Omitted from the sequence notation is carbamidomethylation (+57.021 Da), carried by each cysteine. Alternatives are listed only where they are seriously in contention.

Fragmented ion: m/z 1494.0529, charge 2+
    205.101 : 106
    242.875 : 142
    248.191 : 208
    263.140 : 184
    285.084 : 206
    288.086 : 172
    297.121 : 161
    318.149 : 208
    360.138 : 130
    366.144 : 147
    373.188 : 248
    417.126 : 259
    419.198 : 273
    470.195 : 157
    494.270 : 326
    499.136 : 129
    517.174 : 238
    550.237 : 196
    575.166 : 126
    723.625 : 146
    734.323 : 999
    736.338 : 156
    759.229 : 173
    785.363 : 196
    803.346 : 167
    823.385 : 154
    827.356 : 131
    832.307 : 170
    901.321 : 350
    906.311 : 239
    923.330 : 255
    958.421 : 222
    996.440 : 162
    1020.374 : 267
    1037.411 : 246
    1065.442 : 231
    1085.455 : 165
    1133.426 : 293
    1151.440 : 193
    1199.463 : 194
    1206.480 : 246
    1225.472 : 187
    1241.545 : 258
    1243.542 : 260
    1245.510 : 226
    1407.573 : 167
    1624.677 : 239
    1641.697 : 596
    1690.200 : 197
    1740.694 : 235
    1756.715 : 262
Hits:
* DDGEMGGNFLNPFQSESYS[+79.9663]PSMTMS[+79.9663]V (tentative)
* DDGEMGGNFLNPFQSES[+79.9663]YSPSMTMS[+79.9663]V (doubtful)
* DDGEMGGNFLNPFQS[+79.9663]ESYSPSMTMS[+79.9663]V (doubtful)
Too few site-determining ions to place the modification firmly.
Precursor neutral mass: 2986.091 Da
Fragment assignments, taking the likeliest candidate:
ion	m/z
y2	285.084
b3	288.086
y3-H3PO4	318.149
internal MGGN	360.138
internal PFQ	373.188
b4	417.126
y4-H3PO4	419.198
y4	517.174
y5-H3PO4	550.237
y7-H3PO4	734.323
b8-NH3	759.229
y7	832.307
y8-H3PO4	901.321
b9-NH3	906.311
b9	923.330
b11-NH3	1133.426
y10-H3PO4	1151.440

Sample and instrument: Sample: Homo sapiens. Protein digestion was performed with trypsin. The instrument was Q Exactive HF-X. The peak lists were processed by MaxQuant, which moves fragments of known charge to their 1+ m/z.